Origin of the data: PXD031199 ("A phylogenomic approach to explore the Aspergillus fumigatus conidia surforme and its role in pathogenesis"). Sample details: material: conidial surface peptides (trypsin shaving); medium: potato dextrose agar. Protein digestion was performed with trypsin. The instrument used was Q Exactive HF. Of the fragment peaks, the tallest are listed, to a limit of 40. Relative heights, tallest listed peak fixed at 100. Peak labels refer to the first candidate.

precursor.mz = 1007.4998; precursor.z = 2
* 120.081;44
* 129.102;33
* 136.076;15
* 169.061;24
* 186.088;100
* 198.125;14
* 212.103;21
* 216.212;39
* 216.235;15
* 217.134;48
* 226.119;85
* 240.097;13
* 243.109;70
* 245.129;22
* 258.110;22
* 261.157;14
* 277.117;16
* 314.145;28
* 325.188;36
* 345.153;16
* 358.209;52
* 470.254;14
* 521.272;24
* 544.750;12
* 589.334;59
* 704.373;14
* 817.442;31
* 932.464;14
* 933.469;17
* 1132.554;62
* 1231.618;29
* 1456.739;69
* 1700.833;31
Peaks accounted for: y5 589.334, y7 817.442, y8 932.464, y10 1132.554, y11 1231.618, y13 1456.739, y15 1700.833, b2 186.088, b3 243.109, b4 314.145, b2-NH3 169.061, int(PQ-CO) 198.125, int(PF-CO) 217.134, int(PQ) 226.119, int(PF) 245.129, int(PQV) 325.188, immonium F 120.081
Interpretation: NAGAPFPQVAEDIDAELTR (0.99)
Theoretical neutral mass: 2012.9803 Da
Precursor error: +2.3 ppm
Bond coverage: 9 of 18
Order not shown by the fragments: N1-A2, P5-F6, P7-Q8, A10-E11, I13-D14, A15-R19